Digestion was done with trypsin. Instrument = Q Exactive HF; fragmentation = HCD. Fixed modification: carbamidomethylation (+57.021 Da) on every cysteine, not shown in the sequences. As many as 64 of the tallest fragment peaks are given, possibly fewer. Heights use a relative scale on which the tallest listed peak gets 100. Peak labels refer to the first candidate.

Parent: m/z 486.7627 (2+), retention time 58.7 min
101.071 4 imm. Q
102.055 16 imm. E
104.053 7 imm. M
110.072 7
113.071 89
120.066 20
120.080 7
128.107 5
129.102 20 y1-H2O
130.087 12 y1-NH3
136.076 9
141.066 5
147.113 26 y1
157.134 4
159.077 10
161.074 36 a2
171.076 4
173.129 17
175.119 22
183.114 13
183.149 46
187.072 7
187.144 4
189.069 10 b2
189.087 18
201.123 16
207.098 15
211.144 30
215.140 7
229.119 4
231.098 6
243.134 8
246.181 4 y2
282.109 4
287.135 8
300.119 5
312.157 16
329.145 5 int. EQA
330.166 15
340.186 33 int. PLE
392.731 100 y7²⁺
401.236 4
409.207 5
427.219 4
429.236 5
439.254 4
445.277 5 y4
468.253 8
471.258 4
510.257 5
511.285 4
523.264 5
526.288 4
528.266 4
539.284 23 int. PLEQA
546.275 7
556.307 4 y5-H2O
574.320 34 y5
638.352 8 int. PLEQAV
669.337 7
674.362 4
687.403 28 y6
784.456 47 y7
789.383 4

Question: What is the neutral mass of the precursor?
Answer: By the relation M = (m/z − 1.00728) × 2, M is 971.511 Da.

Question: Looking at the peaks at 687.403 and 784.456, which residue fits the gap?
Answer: gap=97.053; residue=proline (P); residue mass=97.053

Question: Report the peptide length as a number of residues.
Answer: Residue count: 9.

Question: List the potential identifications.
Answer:
1. GMPLEQAVK (very high)

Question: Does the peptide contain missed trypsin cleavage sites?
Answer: No missed sites.

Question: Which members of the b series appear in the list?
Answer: b2.

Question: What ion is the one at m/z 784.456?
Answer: You are looking at y7 at m/z 784.456, which corresponds to the last 7 residues (PLEQAVK), charge 1+.